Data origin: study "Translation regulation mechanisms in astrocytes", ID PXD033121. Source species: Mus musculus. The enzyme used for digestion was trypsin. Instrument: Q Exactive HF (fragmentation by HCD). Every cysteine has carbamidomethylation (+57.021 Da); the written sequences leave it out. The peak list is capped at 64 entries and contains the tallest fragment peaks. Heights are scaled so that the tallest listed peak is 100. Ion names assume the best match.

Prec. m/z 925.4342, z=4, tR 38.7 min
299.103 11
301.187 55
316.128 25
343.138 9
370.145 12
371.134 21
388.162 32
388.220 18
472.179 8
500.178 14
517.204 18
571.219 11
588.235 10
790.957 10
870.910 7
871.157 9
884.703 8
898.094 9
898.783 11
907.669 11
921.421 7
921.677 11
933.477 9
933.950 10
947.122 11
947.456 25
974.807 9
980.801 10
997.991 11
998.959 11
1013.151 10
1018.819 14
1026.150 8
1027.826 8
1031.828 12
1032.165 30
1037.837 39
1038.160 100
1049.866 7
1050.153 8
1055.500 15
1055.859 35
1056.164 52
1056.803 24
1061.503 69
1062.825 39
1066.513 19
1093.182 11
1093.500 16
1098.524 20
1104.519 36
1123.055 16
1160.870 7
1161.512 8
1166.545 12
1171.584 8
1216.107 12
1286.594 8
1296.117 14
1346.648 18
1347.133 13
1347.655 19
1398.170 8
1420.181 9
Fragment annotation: 301.187 (y3), 316.128 (int. WE), 370.145 (b3-H2O), 371.134 (b3-NH3), 388.162 (b3), 388.220 (y4), 500.178 (b4-NH3), 517.204 (b4), 571.219 (b5-NH3), 588.235 (b5), 898.094 (y24³⁺), 933.477 (y17²⁺), 947.122 (y25³⁺), 947.456 (y25³⁺ 13C), 980.801 (y26³⁺), 997.991 (y18²⁺), 1018.819 (y27³⁺), 1037.837 (y28³⁺), 1061.503 (y29³⁺), 1066.513 (y19²⁺), 1104.519 (b29³⁺), 1123.055 (y20²⁺), 1166.545 (y31³⁺), 1216.107 (y22²⁺), 1296.117 (y23²⁺), 1346.648 (y24²⁺), 1420.181 (y25²⁺)
Candidate peptides:
1. SNWEAGNTFTCSVLHEGLHNHHTEKSLSHSPGK [almost certain]
Mods: only the fixed ones
Elemental formula: C158H236N50O52S
Monoisotopic mass: 3697.7080 Da
Intensity explained: 48%
Bond coverage: 16 of 32
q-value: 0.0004
Stretches of unproven order: S1-N2, S12-V13, G17-H29, P31-K33